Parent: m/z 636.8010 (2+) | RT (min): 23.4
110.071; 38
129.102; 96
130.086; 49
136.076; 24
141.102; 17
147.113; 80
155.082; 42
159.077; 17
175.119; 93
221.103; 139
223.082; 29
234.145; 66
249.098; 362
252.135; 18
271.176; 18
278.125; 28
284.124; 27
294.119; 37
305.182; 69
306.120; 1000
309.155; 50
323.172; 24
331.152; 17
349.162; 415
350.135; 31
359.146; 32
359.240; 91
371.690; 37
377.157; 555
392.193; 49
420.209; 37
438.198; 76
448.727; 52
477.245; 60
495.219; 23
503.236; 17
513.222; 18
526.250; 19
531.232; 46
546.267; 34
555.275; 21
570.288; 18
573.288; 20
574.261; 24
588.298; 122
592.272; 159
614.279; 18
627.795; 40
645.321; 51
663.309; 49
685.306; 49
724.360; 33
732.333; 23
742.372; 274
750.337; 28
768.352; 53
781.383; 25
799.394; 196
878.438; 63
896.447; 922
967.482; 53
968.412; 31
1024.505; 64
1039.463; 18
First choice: [Gln->pyro-Glu]-QHGAPGPGPADASK
Posterior probability: 99%
Alternative assignments: none close
Chemical formula: C54H81N17O19
Precursor mass error: -1.6 ppm
Backbone bonds with an ion: 11 of 13
Annotation:
* 110.071 = imm. H
* 129.102 = y1-H2O
* 130.086 = y1-NH3
* 147.113 = y1
* 155.082 = internal-PG
* 159.077 = internal-AS
* 221.103 = a2
* 234.145 = y2
* 249.098 = b2
* 252.135 = internal-PGP
* 278.125 = a3
* 284.124 = internal-PAD
* 305.182 = y3
* 306.120 = b3
* 309.155 = internal-PGPG
* 323.172 = internal-APGP
* 349.162 = a4
* 359.146 = b4-H2O
* 371.690 = y8^2
* 377.157 = b4
* 420.209 = y4
* 438.198 = internal-PGPAD
* 448.727 = y10^2
* 477.245 = internal-PGPGPA
* 503.236 = a6
* 513.222 = b6-H2O
* 531.232 = b6
* 570.288 = y6-H2O
* 588.298 = y6
* 627.795 = precursor-H2O^2
* 645.321 = y7
* 685.306 = b8
* 724.360 = y8-H2O
* 742.372 = y8
* 781.383 = y9-H2O
* 799.394 = y9
* 878.438 = y10-H2O
* 896.447 = y10
* 967.482 = y11
* 1024.505 = y12
* 1039.463 = b12

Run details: The sample analysed here came from Homo sapiens. Experimental condition: clinical group: histologically normal; time: adult; material: rectum; extract: SDS-PAGE gel protein fractionation; method: gel fractionation, LTQ Orbitrap Elite; fraction: 23. Fragment ions were generated by HCD.